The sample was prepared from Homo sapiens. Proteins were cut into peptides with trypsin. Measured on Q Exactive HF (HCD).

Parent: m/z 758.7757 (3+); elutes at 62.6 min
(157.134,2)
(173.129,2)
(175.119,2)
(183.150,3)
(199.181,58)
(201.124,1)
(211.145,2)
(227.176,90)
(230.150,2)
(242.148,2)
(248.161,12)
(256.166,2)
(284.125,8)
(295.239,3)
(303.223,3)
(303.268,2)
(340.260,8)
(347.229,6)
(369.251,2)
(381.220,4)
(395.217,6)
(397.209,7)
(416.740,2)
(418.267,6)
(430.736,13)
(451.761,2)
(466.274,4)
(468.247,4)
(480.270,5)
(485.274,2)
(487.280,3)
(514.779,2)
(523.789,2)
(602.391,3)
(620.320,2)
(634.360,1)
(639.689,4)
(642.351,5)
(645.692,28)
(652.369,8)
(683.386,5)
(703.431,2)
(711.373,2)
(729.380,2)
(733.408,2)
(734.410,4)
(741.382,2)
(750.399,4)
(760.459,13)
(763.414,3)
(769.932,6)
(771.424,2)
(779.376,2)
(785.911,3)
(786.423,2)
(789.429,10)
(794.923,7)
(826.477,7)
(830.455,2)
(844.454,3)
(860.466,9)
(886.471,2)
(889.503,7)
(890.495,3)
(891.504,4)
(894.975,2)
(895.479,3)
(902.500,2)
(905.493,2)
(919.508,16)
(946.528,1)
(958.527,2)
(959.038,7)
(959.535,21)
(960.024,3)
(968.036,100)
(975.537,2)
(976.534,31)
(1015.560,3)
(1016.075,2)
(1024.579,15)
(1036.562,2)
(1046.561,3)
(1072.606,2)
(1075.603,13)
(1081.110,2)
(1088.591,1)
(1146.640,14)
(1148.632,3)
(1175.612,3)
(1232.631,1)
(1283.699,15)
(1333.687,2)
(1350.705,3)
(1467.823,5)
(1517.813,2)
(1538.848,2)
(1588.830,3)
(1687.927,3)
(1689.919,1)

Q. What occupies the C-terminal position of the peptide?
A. K, lysine.

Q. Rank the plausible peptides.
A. {"LLLPGELAK(prop)HAVSEGTK(prop)AVTK": "90%"}

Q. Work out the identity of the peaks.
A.
968.036 y18++
227.176 b2+
199.181 a2+
976.534 y9+
645.692 y18+++
919.508 y17++
1024.579 y19++
1283.699 y12+
1146.640 y11+
760.459 y7+
1075.603 y10+
248.161 y2+
340.260 b3+
284.125 PGE internal
652.369 PGELAK(prop) internal
959.038 y18-H2O++
397.209 LPGE internal
889.503 y8+
826.477 y15++
347.229 y3+
418.267 y4+
769.932 y14++
642.351 y12++
1467.823 y13+
683.386 y19+++
468.247 PGELA internal
734.410 y13++
602.391 y5+
1015.560 y19-H2O++
183.150 LP-CO internal
1072.606 y20-NH3++
958.527 y9-H2O+
230.150 y2-H2O+
1538.848 y14+
703.431 y6+
369.251 LAK(prop) internal
256.166 AK(prop) internal
211.145 LP internal
1081.110 y20++
201.124 y4-NH3++